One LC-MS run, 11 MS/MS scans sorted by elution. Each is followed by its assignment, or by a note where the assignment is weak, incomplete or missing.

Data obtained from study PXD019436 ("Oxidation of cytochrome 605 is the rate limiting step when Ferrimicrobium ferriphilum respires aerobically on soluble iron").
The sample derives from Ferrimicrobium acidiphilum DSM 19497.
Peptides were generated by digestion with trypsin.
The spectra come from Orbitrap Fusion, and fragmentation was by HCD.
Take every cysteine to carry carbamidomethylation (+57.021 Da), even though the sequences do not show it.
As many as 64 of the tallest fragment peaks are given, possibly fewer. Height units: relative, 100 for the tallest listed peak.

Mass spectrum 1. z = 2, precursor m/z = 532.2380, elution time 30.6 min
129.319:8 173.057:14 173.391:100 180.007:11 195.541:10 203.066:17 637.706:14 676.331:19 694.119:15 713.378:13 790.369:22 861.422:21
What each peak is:
| m/z | ion |
|---|---|
| 676.331 | y5 |
| 790.369 | y6 |
| 861.422 | y7 |
| 203.066 | b2 |
Interpretation: DSANDDIWK
Conf.: 0.90
Molecular formula: C45H66N12O18

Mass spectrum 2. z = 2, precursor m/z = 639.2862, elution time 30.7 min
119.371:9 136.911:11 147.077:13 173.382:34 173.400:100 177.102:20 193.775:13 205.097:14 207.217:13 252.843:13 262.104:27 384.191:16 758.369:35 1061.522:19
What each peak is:
| m/z | ion |
|---|---|
| 147.077 | y1 |
| 262.104 | y2 |
| 758.369 | y7 |
| 205.097 | b2 |
| 177.102 | a2 |
Interpretation: GFEGEPTNAIDQ
Conf.: 0.90
Molecular formula: C54H80N14O22

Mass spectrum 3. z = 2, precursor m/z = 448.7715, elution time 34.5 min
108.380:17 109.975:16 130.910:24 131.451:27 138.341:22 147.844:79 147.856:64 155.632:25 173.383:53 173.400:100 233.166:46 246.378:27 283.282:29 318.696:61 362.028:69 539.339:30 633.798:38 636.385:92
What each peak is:
| m/z | ion |
|---|---|
| 539.339 | y5 |
| 636.385 | y6 |
| 318.696 | y6++ |
| 233.166 | a2 |
Interpretation: FLPGPLPR
Conf.: 0.60
Other possibilities: something unlisted [0.40]

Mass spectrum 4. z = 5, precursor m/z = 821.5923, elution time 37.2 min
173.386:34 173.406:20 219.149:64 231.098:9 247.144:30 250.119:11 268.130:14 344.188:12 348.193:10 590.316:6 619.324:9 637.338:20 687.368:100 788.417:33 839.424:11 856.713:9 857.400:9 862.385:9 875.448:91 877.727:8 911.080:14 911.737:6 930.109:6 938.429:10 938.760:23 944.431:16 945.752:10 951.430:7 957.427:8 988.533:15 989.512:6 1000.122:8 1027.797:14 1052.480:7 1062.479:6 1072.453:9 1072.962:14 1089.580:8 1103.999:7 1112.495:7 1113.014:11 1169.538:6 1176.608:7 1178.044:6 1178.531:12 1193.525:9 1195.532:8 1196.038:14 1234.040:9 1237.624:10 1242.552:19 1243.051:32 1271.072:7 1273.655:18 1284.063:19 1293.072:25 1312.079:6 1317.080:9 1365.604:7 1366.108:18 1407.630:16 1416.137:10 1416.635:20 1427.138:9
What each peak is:
| m/z | ion |
|---|---|
| 590.316 | y5 |
| 687.368 | y6 |
| 344.188 | y6++ |
| 788.417 | y7 |
| 875.448 | y8 |
| 988.533 | y9 |
| 1089.580 | y10 |
| 1176.608 | y11 |
| 1273.655 | y12 |
| 637.338 | y12++ |
| 247.144 | b2 |
| 348.193 | b3 |
| 1195.532 | b21++ |
| 877.727 | b24+++ |
| 1416.137 | b26++ |
| 944.431 | b26+++ |
| 1407.630 | b26-NH3++ |
| 219.149 | a2 |
| 231.098 | int. TE |
| 1196.038 | b21++ isotope |
| 1416.635 | b26++ isotope |
Interpretation: FVTEMN[Deamidated]SYAQSLGLHHTHYGDPSGVTPSTLSTPSDQLK
Conf.: 0.40
Other possibilities: FVTEMNSYAQ[Deamidated]SLGLHHTHYGDPSGVTPSTLSTPSDQLK [0.40]; something unlisted [0.20]
Positional isomers that this scan does not fully resolve.

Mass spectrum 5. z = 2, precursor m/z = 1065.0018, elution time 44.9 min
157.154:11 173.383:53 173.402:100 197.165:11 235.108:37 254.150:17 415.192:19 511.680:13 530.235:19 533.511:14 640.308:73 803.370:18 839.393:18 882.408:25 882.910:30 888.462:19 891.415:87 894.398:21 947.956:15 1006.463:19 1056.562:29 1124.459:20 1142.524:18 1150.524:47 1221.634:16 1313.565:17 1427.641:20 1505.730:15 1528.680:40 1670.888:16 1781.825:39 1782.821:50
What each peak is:
| m/z | ion |
|---|---|
| 415.192 | y4 |
| 640.308 | y6 |
| 1150.524 | y10 |
| 1427.641 | y12 |
| 1528.680 | y13 |
| 1781.825 | y16 |
| 891.415 | y16++ |
| 947.956 | y17++ |
| 235.108 | b2 |
| 882.408 | y16-H2O++ |
| 882.910 | y16-NH3++ |
| 254.150 | int. PGV |
| 1782.821 | y16 isotope |
Interpretation: YALPGVTNYFDFTPQHTAS
Conf.: 0.90
Molecular formula: C99H137N23O30

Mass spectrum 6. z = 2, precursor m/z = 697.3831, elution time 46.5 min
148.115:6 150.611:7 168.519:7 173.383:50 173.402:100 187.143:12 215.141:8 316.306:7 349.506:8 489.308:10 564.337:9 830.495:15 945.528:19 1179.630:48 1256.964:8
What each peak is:
| m/z | ion |
|---|---|
| 489.308 | y5 |
| 830.495 | y8 |
| 945.528 | y9 |
| 1179.630 | y11 |
| 215.141 | b2 |
| 187.143 | a2 |
Interpretation: LTSFDDLLATVAK
Conf.: 0.90
Molecular formula: C63H104N14O21

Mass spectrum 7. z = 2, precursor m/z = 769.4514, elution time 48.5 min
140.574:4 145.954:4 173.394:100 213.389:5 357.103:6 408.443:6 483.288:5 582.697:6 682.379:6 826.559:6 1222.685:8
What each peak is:
| m/z | ion |
|---|---|
| 483.288 | b5 |
| 682.379 | b8 |
| 1222.685 | b14 |
Interpretation: ALQGIGAAIASPTALAL
Conf.: 0.60
Other possibilities: something unlisted [0.40]

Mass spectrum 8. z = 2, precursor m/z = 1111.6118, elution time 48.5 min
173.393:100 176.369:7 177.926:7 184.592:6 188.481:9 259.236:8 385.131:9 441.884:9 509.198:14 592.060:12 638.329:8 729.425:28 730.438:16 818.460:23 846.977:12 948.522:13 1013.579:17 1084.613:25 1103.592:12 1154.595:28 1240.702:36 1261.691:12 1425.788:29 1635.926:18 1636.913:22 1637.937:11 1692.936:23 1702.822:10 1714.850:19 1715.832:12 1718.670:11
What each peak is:
| m/z | ion |
|---|---|
| 729.425 | y7 |
| 1013.579 | y10 |
| 1084.613 | y11 |
| 1240.702 | y13 |
| 1425.788 | y15 |
| 1635.926 | y17 |
| 818.460 | y17++ |
| 1692.936 | y18 |
| 846.977 | y18++ |
Interpretation: VEVTTGPLGQGVANAVGLALAER
Conf.: 0.90
Molecular formula: C96H164N28O32

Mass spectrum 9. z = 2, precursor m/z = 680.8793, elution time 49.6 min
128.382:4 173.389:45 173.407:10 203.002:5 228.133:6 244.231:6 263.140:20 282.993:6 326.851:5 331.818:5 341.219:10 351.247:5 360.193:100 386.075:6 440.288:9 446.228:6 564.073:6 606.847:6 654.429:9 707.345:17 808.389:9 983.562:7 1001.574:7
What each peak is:
| m/z | ion |
|---|---|
| 263.140 | y2 |
| 360.193 | y3 |
| 707.345 | y6 |
| 808.389 | y7 |
| 228.133 | b3 |
| 341.219 | b4 |
| 440.288 | b5 |
| 1001.574 | b10 |
| 983.562 | b10-H2O |
Interpretation: AGVIVLTPSYPPF
Conf.: 0.99
Molecular formula: C67H101N13O17

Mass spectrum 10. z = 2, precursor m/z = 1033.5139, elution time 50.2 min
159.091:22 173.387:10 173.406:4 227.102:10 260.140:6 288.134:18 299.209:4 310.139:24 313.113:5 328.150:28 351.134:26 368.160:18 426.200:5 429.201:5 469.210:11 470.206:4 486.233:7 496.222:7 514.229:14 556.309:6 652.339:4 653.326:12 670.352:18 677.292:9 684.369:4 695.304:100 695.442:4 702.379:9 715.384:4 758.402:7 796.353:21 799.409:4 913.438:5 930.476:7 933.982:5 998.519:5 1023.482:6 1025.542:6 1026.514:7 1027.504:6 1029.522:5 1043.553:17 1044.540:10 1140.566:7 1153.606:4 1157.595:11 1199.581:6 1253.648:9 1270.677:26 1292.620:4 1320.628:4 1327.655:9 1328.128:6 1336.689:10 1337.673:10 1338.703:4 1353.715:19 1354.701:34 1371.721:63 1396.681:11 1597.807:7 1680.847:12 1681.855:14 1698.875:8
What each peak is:
| m/z | ion |
|---|---|
| 368.160 | y2 |
| 469.210 | y3 |
| 695.304 | y5 |
| 796.353 | y6 |
| 1023.482 | y8 |
| 1396.681 | y11 |
| 556.309 | b6 |
| 670.352 | b7 |
| 930.476 | b9 |
| 1043.553 | b10 |
| 1157.595 | b11 |
| 1270.677 | b12 |
| 1371.721 | b13 |
| 1597.807 | b15 |
| 1698.875 | b16 |
| 677.292 | y5-H2O |
| 652.339 | b7-H2O |
| 653.326 | b7-NH3 |
| 913.438 | b9-NH3 |
| 1025.542 | b10-H2O |
| 1026.514 | b10-NH3 |
| 1140.566 | b11-NH3 |
| 1253.648 | b12-NH3 |
| 1353.715 | b13-H2O |
| 1354.701 | b13-NH3 |
| 1680.847 | b16-H2O |
| 1681.855 | b16-NH3 |
| 227.102 | int. PE |
| 260.140 | int. TW-CO |
| 288.134 | int. TW |
| 310.139 | int. TPE-H2O |
| 328.150 | int. TPE |
| 429.201 | int. TPET |
| 514.229 | int. PETW |
| 702.379 | int. PYLNLT |
| 159.091 | imm. W |
Interpretation: LGGVTQNPYLNLTPETWY
Conf.: 0.99
Molecular formula: C96H140N22O29

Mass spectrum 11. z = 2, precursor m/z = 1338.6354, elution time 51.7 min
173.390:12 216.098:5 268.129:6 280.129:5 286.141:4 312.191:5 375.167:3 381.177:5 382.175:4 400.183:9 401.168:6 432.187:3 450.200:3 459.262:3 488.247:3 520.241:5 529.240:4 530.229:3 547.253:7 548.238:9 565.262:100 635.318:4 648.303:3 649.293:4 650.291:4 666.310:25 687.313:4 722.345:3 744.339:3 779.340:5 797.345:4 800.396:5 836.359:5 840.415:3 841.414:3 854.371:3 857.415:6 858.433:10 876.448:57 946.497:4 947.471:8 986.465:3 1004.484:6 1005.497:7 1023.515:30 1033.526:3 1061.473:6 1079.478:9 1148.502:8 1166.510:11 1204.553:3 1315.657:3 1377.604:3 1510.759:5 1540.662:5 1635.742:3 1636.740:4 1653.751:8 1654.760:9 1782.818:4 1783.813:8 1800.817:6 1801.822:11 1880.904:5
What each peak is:
| m/z | ion |
|---|---|
| 280.129 | y2 |
| 381.177 | y3 |
| 565.262 | y5 |
| 666.310 | y6 |
| 876.448 | y8 |
| 1023.515 | y9 |
| 1510.759 | y13 |
| 216.098 | b3 |
| 450.200 | b5 |
| 797.345 | b8 |
| 854.371 | b9 |
| 1079.478 | b12 |
| 1166.510 | b13 |
| 1377.604 | b15 |
| 1540.662 | b16 |
| 1653.751 | b17 |
| 1800.817 | b18 |
| 547.253 | y5-H2O |
| 548.238 | y5-NH3 |
| 648.303 | y6-H2O |
| 858.433 | y8-H2O |
| 1005.497 | y9-H2O |
| 432.187 | b5-H2O |
| 650.291 | b7-H2O |
| 779.340 | b8-H2O |
| 836.359 | b9-H2O |
| 1061.473 | b12-H2O |
| 1148.502 | b13-H2O |
| 1635.742 | b17-H2O |
| 1636.740 | b17-NH3 |
| 1782.818 | b18-H2O |
| 1783.813 | b18-NH3 |
| 268.129 | int. TPS-H2O |
| 286.141 | int. TPS |
| 312.191 | int. PLT |
| 375.167 | int. PNY |
| 382.175 | int. AYF |
| 400.183 | int. PSTN |
| 459.262 | int. FPLT |
| 488.247 | int. PNYI |
| 635.318 | int. PNYIF |
| 1654.760 | b17 isotope |
| 1801.822 | b18 isotope |
Interpretation: GGTAYFAEGPGASPNYIFPLTPSTNF
Conf.: 0.99
Molecular formula: C125H174N28O38